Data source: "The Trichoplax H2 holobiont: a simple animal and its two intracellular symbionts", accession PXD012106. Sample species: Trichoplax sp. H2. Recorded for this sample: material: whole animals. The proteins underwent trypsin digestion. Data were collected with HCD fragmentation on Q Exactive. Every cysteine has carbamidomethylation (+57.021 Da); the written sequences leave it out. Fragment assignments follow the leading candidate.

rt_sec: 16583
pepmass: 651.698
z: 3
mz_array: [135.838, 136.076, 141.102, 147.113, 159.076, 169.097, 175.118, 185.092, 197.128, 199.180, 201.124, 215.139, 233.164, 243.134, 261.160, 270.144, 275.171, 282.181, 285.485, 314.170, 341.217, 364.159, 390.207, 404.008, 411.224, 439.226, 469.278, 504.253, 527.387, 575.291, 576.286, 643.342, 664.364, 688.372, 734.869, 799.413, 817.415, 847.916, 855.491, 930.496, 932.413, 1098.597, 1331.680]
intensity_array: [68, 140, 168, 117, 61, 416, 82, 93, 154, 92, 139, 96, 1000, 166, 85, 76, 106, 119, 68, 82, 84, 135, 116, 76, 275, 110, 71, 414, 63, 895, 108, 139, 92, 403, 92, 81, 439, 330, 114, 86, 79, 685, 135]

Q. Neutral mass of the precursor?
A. 1952.072 Da, i.e. (m/z − 1.00728) × 3.

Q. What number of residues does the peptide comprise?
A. Number of residues: 18.

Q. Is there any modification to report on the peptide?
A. No reportable modification.

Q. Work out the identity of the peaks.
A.
| m/z | ion |
|---|---|
| 175.118 | y_1+ |
| 390.207 | y_3+ |
| 504.253 | y_4+ |
| 575.291 | y_5+ |
| 688.372 | y_6+ |
| 817.415 | y_7+ |
| 930.496 | y_8+ |
| 1098.597 | y_10+ |
| 201.124 | b_2+ |
| 643.342 | b_6+ |
| 855.491 | b_8+ |
| 799.413 | y_7-H2O+ |
| 270.144 | b_3-H2O+ |
| 141.102 | internal PA-CO |
| 169.097 | internal PA |
| 197.128 | internal VP |
| 215.139 | internal LE-CO |
| 243.134 | internal LE |
| 282.181 | internal PAL |
| 314.170 | internal ALE |
| 341.217 | internal QIV |
| 411.224 | internal PALE |
| 469.278 | internal VQQI |

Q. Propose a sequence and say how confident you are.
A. ISSVQQIVPALEIANTNR [0.99]

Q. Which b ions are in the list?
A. b2, b6 and b8.